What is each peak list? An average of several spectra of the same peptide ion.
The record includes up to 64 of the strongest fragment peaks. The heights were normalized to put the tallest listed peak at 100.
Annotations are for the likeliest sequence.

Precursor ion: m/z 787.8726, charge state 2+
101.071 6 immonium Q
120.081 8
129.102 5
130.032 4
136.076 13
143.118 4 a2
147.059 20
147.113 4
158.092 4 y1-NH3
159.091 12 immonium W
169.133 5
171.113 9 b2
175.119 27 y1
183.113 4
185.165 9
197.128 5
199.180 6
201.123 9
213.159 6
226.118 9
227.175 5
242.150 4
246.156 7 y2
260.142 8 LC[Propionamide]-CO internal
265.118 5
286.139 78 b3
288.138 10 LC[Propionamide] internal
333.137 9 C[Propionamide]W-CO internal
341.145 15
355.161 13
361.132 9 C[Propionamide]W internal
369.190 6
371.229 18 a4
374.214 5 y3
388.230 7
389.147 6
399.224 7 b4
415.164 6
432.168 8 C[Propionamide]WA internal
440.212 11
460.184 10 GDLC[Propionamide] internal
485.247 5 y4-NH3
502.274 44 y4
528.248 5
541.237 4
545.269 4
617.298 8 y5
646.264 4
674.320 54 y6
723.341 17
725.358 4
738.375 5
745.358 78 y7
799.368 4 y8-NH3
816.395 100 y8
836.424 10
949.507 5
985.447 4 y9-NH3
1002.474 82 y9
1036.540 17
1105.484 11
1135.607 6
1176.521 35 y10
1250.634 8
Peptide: IGDLC[Propionamide]WAAGDQQAR
Posterior probability: 99%
Alternative assignments: -
Modified residues: propionamide on C5
Chemical formula: C66H103N21O22S
Bond coverage: 12 of 13
Source protein: Pyruvate dehydrogenase E1 component (aceE, P0AFG8)
Protein positions: 608-621
Protein's organism: Escherichia coli

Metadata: The sample under study is from Escherichia coli. Method used for fragmentation: HCD.